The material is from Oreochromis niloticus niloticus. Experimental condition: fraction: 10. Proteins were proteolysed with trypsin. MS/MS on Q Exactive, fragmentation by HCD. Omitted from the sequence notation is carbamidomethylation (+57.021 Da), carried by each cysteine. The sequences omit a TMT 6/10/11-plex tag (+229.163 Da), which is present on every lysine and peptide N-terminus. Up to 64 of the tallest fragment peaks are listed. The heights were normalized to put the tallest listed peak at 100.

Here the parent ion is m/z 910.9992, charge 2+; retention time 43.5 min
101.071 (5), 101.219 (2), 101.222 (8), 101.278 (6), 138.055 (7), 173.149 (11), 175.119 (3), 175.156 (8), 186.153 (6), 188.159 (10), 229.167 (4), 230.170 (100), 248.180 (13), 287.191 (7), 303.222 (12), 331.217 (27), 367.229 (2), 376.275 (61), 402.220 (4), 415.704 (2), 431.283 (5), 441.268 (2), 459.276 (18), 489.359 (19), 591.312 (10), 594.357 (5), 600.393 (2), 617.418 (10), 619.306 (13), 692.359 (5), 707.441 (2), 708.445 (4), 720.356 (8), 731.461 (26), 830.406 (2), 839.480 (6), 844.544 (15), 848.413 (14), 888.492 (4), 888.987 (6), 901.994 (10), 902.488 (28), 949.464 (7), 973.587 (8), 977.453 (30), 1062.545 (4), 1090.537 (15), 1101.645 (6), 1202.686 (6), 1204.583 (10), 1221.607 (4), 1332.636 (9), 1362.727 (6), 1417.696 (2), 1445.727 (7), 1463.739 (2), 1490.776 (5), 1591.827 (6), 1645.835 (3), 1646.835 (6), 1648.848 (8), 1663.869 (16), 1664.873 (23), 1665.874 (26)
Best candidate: TQCTQEINQLK - 99%
Modified residues: only the fixed ones | Chemical formula: C71[13C]8H135N19[15N]2O25S | Calculated monoisotopic mass: 1819.9868 Da | Bonds covered: 10 of 10 | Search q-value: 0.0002 | Protein: Desmoplakin a (DSP, I3JTG4) | Position in protein: 1205-1215
Peaks accounted for: 230.170 [cleaved tag]; 376.275 [y1]; 977.453 [b6]; 902.488 [parent-NH3(2+)]; 331.217 [b1]; 731.461 [y4]; 489.359 [y2]; 459.276 [b2]; 1090.537 [b7]; 844.544 [y5]; 848.413 [b5]; 619.306 [b3]; 303.222 [a1]; 901.994 [parent-H2O(2+)]; 591.312 [a3]; 617.418 [y3]; 1204.583 [b8]; 1332.636 [b9]; 720.356 [b4]; 973.587 [y6]; 949.464 [a6]; 1445.727 [b10]; 1362.727 [y9]; 1202.686 [y8]; 1101.645 [y7]; 1490.776 [y10]; 692.359 [a4]; 431.283 [a2]; 101.071 [imm Q]; 1062.545 [a7]; 441.268 [b2-H2O]; 600.393 [y3-NH3]; 830.406 [b5-H2O]